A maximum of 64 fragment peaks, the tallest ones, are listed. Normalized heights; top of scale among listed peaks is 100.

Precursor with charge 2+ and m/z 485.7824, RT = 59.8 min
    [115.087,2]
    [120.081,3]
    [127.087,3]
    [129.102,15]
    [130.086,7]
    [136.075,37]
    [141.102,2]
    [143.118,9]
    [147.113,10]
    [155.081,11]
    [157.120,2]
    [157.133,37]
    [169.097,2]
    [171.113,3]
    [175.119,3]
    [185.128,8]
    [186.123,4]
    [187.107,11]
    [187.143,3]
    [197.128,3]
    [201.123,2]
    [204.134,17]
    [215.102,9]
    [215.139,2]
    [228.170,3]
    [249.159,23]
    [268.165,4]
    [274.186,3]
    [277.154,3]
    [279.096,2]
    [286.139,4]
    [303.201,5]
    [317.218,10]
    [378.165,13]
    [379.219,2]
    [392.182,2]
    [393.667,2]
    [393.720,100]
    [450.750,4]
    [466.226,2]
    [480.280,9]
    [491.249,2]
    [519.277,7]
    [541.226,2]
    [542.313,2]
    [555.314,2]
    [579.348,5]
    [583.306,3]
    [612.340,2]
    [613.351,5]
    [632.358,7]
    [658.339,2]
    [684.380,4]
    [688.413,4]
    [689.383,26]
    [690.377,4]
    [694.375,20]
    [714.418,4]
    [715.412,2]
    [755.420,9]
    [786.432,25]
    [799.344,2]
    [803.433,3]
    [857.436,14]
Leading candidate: AIPGLSEVGK 99%
Chemical formula: C43H75N11O14 | Mass error: +0.8 ppm | Explained intensity: 58% | Bonds covered: 7 of 9 | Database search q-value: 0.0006 | Residues whose order the peaks leave open: A1-I2, S6-E7
Peak assignments:
    [115.087,2] <none>
    [120.081,3] <none>
    [127.087,3] <int PG-CO>
    [129.102,15] <y1-H2O+>
    [130.086,7] <y1-NH3+>
    [136.075,37] <none>
    [141.102,2] <none>
    [143.118,9] <int GL-CO>
    [147.113,10] <y1+>
    [155.081,11] <int PG>
    [157.120,2] <none>
    [157.133,37] <a2+>
    [169.097,2] <none>
    [171.113,3] <int GL>
    [175.119,3] <none>
    [185.128,8] <b2+>
    [186.123,4] <y2-H2O+>
    [187.107,11] <y2-NH3+>
    [187.143,3] <none>
    [197.128,3] <none>
    [201.123,2] <int LS>
    [204.134,17] <y2+>
    [215.102,9] <none>
    [215.139,2] <none>
    [228.170,3] <none>
    [249.159,23] <none>
    [268.165,4] <int IPG>
    [274.186,3] <none>
    [277.154,3] <none>
    [279.096,2] <none>
    [286.139,4] <int EVG>
    [303.201,5] <y3+>
    [317.218,10] <none>
    [378.165,13] <none>
    [379.219,2] <none>
    [392.182,2] <none>
    [393.667,2] <none>
    [393.720,100] <y8++>
    [450.750,4] <none>
    [466.226,2] <none>
    [480.280,9] <none>
    [491.249,2] <none>
    [519.277,7] <y5+>
    [541.226,2] <none>
    [542.313,2] <none>
    [555.314,2] <none>
    [579.348,5] <none>
    [583.306,3] <int PGLSEV>
    [612.340,2] <none>
    [613.351,5] <none>
    [632.358,7] <y6+>
    [658.339,2] <none>
    [684.380,4] <none>
    [688.413,4] <none>
    [689.383,26] <y7+>
    [690.377,4] <none>
    [694.375,20] <none>
    [714.418,4] <none>
    [715.412,2] <none>
    [755.420,9] <none>
    [786.432,25] <y8+>
    [799.344,2] <none>
    [803.433,3] <none>
    [857.436,14] <none>

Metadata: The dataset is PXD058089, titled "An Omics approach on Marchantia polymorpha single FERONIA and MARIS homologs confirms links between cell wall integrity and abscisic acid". The sample was prepared from Marchantia polymorpha. The sample: run type: fraction series; material: thallus with rhizoids; pooled conditions: Tak-1, Tak-2, Mpfer-1, Mpmri-1; extract: strong cation exchange fractionation; fraction: SCX fraction 5. The protease used was trypsin. Peptides were fragmented with HCD and the spectra were recorded on Q Exactive Plus.